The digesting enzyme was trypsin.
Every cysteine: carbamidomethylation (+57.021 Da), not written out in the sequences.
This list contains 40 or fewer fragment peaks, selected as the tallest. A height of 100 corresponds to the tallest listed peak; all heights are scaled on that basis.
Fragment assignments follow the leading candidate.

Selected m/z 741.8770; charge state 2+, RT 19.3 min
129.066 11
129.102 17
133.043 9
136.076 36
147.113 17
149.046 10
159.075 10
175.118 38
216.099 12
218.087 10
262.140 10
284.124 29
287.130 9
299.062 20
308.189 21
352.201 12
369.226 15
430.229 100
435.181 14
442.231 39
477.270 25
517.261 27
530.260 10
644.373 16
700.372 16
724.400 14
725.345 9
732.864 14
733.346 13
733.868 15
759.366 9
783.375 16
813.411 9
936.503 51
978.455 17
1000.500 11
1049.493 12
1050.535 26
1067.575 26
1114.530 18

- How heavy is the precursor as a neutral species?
  1481.739 Da [(m/z − 1.00728) × 2].

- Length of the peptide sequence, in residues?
  Residues: 14.

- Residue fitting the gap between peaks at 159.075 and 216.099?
  gap=57.024; residue=glycine (G); residue mass=57.021

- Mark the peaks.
  175.118 [y1]; 369.226 [y3]; 700.372 [y6]; 477.270 [y8²⁺]; 1067.575 [y9]; 159.075 [b2]; 216.099 [b3]; 287.130 [b4]; 783.375 [b8]; 1114.530 [b11]; 352.201 [y3-NH3]; 936.503 [y8-NH3]; 1050.535 [y9-NH3]; 732.864 [precursor-H2O²⁺]

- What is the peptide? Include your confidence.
  SAGAENPRPFSPPR
ID confidence: 0.99
Alternative assignments: n/a

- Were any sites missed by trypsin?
  The peptide contains none.

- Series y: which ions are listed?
  y1, y3, y6, y8 and y9.